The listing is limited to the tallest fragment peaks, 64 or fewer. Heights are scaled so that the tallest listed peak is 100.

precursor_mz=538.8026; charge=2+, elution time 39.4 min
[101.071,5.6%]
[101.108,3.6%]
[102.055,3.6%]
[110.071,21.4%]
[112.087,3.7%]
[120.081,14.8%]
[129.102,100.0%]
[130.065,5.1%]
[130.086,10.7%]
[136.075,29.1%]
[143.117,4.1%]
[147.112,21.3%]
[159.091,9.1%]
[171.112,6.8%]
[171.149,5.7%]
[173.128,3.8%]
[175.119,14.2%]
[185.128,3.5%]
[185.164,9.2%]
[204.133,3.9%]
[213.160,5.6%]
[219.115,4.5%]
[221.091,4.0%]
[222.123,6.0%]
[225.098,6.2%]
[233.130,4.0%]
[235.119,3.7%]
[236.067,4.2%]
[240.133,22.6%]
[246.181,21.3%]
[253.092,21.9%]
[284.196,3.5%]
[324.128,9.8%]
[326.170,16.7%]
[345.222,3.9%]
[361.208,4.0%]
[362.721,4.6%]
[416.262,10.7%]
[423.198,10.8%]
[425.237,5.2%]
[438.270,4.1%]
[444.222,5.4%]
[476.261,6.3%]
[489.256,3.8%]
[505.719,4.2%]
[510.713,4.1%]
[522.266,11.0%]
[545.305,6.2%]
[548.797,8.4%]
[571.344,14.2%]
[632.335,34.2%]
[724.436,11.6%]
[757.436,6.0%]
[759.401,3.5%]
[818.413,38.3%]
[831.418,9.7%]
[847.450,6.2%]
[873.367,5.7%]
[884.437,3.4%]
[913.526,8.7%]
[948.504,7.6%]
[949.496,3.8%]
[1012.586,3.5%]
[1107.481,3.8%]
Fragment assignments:
* 101.108 = a1
* 102.055 = imm. E
* 120.081 = imm. F
* 129.102 = y1-H2O
* 130.086 = y1-NH3
* 147.112 = y1
* 246.181 = y2
* 361.208 = y3
* 571.344 = y5
* 831.418 = b7
* 847.450 = y7
* 948.504 = y8
Candidate sequences:
#1 KTFEPLDVK (secure)
Mods: none
Elemental formula: C50H81N11O15
Calculated monoisotopic mass: 1075.5914 Da
Mass error: -0.7 ppm
Matched intensity: 33%
Backbone bonds with an ion: 6 of 8
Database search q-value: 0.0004
Protein match: Nuclear pore protein (Nup93-2, Q9VFE7)
Protein positions: 79-87
Taxon: Drosophila melanogaster
Precursor neutral mass: 1075.591 Da
Order taken from the database: F3-E4, P5-L6

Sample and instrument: Species sampled: Drosophila melanogaster. Proteolysis: trypsin. Which instrument and fragmentation? Q Exactive and HCD.